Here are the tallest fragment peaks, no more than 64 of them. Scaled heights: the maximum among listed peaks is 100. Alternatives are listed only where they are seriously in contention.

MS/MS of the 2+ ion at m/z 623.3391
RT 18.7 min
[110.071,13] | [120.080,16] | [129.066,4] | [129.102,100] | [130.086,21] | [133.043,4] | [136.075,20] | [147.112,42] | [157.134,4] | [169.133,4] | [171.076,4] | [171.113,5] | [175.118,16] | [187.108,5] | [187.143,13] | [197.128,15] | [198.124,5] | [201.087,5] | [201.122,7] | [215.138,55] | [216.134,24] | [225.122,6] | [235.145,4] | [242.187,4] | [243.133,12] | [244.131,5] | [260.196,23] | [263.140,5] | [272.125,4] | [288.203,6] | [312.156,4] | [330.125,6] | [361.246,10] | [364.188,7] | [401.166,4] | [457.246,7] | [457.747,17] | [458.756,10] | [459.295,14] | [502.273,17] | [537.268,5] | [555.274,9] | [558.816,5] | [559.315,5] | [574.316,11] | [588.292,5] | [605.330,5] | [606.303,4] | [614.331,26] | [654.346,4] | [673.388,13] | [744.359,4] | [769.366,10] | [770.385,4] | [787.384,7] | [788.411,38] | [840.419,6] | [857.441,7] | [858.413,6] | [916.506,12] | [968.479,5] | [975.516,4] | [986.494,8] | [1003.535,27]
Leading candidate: ELSKDVDAQLK, probability 99%
Formula: C53H92N14O20 | Calculated monoisotopic mass: 1244.6612 Da | Error: +1.9 ppm | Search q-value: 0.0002 | Precursor neutral mass: 1244.664 Da | Order not fixed by the main ion series: none
Assignments: 147.112 -> y1; 260.196 -> y2; 459.295 -> y4; 574.316 -> y5; 673.388 -> y6; 788.411 -> y7; 916.506 -> y8; 458.756 -> y8++; 1003.535 -> y9; 502.273 -> y9++; 558.816 -> y10++; 243.133 -> b2; 787.384 -> b7; 858.413 -> b8; 129.102 -> y1-H2O; 130.086 -> y1-NH3; 242.187 -> y2-H2O; 225.122 -> b2-H2O; 312.156 -> b3-H2O; 555.274 -> b5-H2O; 654.346 -> b6-H2O; 769.366 -> b7-H2O; 840.419 -> b8-H2O; 968.479 -> b9-H2O; 215.138 -> a2; 614.331 -> precursor-H2O++; 198.124 -> internal SK-H2O; 201.122 -> internal LS; 216.134 -> internal SK; 401.166 -> internal DVDA; 559.315 -> y10++ 13C

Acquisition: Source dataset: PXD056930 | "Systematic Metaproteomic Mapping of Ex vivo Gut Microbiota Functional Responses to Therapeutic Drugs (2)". Sample conditions: organism: human gut metagenome; material: feces (ex vivo cultured gut microbiota). The protein sample was treated with trypsin for digestion. Instrument: Orbitrap Exploris 480; fragmentation: HCD.